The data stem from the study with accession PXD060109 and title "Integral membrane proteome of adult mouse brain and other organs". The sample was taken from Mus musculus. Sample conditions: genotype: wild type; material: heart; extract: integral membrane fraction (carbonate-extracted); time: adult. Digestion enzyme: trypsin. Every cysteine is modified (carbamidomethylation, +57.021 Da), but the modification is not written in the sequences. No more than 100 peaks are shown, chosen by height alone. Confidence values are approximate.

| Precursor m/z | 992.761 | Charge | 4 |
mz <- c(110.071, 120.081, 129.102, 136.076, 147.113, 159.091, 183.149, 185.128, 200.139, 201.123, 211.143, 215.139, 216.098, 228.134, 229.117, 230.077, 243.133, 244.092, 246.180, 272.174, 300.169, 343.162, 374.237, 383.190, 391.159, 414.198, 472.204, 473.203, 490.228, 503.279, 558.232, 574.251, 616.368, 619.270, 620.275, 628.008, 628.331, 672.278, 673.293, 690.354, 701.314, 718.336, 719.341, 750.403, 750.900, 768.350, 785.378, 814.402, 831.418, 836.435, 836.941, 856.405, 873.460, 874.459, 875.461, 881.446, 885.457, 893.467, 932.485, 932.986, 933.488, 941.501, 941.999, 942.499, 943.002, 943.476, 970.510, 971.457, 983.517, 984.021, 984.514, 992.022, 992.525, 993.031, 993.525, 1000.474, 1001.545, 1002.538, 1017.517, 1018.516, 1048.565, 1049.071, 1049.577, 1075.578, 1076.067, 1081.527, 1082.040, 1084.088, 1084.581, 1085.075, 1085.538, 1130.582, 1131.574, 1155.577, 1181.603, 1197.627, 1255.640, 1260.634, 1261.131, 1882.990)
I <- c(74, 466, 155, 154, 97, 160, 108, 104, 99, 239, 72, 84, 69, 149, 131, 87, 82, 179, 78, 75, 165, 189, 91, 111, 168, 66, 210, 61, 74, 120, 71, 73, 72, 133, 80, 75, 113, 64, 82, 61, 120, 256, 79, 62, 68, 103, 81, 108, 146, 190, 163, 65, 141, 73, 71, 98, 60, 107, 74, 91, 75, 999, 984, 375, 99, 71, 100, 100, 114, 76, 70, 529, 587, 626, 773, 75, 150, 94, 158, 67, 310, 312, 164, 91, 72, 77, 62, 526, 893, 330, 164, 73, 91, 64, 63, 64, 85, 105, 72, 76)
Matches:
1) DLNEFVLWLEEADNIAITPLGDEQQLKEQLEQVK, 99%
Molecular formula: C177H279N43O60
Explained intensity: 69%
Backbone bonds with an ion: 21 of 33
Organism: Mus musculus
Order taken from the database: D1-L2, E10-D13, N14-I15, I17-T18, P19-L20, G21-D22, E23-L26, E28-Q29
Identified fragments:
147.113: y1
246.180: y2
374.237: y3
503.279: y4
616.368: y5
873.460: y7
1001.545: y8
750.403: y12++
836.435: y14++
941.501: y16++
628.008: y16+++
1048.565: y18++
1084.088: y19++
1197.627: y21++
229.117: b2
343.162: b3
472.204: b4
619.270: b5
718.336: b6
831.418: b7
1017.517: b8
1130.582: b9
129.102: y1-H2O
300.169: y5-NH3++
932.485: y16-H2O++
983.517: y17-NH3++
1075.578: y19-NH3++
701.314: b6-NH3
814.402: b7-NH3
1000.474: b8-NH3
201.123: a2
183.149: PL-CO internal
185.128: IA internal
200.139: LN-CO internal
211.143: PL internal
215.139: IT internal
216.098: NE-CO internal
228.134: LN internal
230.077: DN internal
243.133: LE internal
244.092: NE internal
383.190: PLGD internal
391.159: NEF internal
414.198: ADNI internal
490.228: NEFV internal
120.081: Imm-F
159.091: Imm-W
473.203: b4 M+1
620.275: b5 M+1
719.341: b6 M+1
750.900: y12++ M+1
836.941: y14++ M+1
874.459: y7 M+1
875.461: y7 M+2
932.986: y16-H2O++ M+1
933.488: y16-H2O++ M+2
941.999: y16++ M+1
942.499: y16++ M+2
943.002: y16++ M+3
984.021: y17-NH3++ M+1
1018.516: b8 M+1
1049.071: y18++ M+1
1049.577: y18++ M+2
1084.581: y19++ M+1
1085.075: y19++ M+2